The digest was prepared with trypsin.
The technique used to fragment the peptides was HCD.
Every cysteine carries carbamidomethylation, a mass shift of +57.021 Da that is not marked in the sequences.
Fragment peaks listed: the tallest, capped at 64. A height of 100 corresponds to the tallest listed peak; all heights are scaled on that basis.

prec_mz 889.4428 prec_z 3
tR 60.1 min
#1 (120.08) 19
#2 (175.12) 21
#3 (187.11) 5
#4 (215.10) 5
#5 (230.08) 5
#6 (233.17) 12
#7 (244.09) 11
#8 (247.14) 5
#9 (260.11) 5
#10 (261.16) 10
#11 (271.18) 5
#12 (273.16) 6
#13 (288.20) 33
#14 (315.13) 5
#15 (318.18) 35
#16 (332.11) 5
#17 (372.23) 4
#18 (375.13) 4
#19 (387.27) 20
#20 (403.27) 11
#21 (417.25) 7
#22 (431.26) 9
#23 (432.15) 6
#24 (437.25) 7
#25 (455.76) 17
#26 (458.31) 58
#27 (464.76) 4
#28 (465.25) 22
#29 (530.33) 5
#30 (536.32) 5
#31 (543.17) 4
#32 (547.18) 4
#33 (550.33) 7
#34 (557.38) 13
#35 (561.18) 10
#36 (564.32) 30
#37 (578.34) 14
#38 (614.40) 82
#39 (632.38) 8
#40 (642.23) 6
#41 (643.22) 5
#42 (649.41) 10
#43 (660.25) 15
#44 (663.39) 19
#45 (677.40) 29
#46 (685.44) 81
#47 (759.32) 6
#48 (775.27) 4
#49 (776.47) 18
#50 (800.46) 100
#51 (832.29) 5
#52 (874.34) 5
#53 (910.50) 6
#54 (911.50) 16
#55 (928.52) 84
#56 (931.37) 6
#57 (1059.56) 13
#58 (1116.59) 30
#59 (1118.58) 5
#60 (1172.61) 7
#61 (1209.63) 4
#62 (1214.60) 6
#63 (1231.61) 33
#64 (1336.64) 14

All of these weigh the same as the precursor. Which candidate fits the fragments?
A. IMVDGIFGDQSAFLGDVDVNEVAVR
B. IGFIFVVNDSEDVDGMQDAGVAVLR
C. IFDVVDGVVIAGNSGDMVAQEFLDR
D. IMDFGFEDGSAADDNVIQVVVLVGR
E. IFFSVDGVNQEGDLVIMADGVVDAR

Option B, IGFIFVVNDSEDVDGMQDAGVAVLR. Totals of matched b and y ions: 2 for A, 19 for B, 2 for C, 1 for D and 2 for E.

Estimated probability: 0.99
Annotated peaks: y1 (175.12), y2 (288.20), y3 (387.27), y4 (458.31), y5 (557.38), y6 (614.40), y7 (685.44), y8 (800.46), y9 (928.52), y9(2+) (464.76), y10 (1059.56), y11 (1116.59), y12 (1231.61), b3 (318.18), b4 (431.26), b5 (578.34), b6 (677.40), b7 (776.47), b12 (1336.64), y2-NH3 (271.18), y9-H2O (910.50), y9-NH3 (911.50), y9-H2O(2+) (455.76), a4 (403.27), a6 (649.41), internal DV-CO (187.11), internal DV (215.10), internal ND (230.08), internal FI-CO (233.17), internal QD (244.09), internal FV (247.14), internal MQ (260.11), internal FI (261.16), internal QDA (315.13), internal DSE (332.11), internal MQD (375.13), internal DGMQ (432.15), internal GFIF (465.25), F immonium (120.08)